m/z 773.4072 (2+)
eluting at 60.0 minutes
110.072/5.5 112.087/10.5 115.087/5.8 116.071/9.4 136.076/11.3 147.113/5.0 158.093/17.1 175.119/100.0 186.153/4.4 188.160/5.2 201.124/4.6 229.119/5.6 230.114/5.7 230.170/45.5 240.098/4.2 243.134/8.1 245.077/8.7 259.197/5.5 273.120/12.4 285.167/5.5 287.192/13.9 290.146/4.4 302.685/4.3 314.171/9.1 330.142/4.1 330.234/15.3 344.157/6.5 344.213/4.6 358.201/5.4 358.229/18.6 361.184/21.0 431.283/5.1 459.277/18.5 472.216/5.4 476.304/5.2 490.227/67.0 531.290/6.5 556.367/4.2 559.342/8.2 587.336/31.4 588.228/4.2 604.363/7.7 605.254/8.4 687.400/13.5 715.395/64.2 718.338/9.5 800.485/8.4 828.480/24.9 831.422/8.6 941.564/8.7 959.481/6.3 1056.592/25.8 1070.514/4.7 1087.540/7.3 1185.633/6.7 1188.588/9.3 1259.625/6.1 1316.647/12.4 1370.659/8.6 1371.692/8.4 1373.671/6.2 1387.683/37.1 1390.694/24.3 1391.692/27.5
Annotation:
175.119,y1
290.146,y2
361.184,y3
490.227,y4
605.254,y5
718.338,y6
831.422,y7
959.481,y8
1087.540,y9
1188.588,y10
1259.625,y11
287.192,b1
358.229,b2
459.277,b3
587.336,b4
715.395,b5
828.480,b6
941.564,b7
1056.592,b8
1185.633,b9
1371.692,b11
158.093,y1-NH3
273.120,y2-NH3
344.157,y3-NH3
472.216,y4-H2O
588.228,y5-NH3
1070.514,y9-NH3
259.197,a1
330.234,a2
431.283,a3
559.342,a4
687.400,a5
800.485,a6
201.124,internal-LD-CO
229.119,internal-LD
230.114,internal-TQ
245.077,internal-DE
112.087,Imm-R-NH3
230.170,cleaved tag
Peptide candidates:
1. (tmt)-GATQQILDEADR (confidence 99%)
Elemental formula: C61[13C]4H109N18[15N]O24; Mass error: +0.1 ppm; Backbone bonds with an ion: 11 of 11; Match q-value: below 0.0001; Protein match: T-complex protein 1 subunit beta (CCT2, Q9W392); Protein's organism: Drosophila melanogaster; Stretches of unproven order: none

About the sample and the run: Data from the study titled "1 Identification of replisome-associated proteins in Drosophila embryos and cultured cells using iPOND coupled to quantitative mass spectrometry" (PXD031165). Derived from Drosophila melanogaster. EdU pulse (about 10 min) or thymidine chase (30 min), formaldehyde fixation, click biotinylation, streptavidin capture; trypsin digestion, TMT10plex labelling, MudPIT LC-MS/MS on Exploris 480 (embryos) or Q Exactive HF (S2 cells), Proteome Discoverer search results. Recorded for this sample: extract: iPOND streptavidin pull-down of EdU-labelled nascent chromatin; multiplexed conditions: EdU pulse and thymidine chase replicates. The peptides result from digestion with trypsin. These are HCD spectra.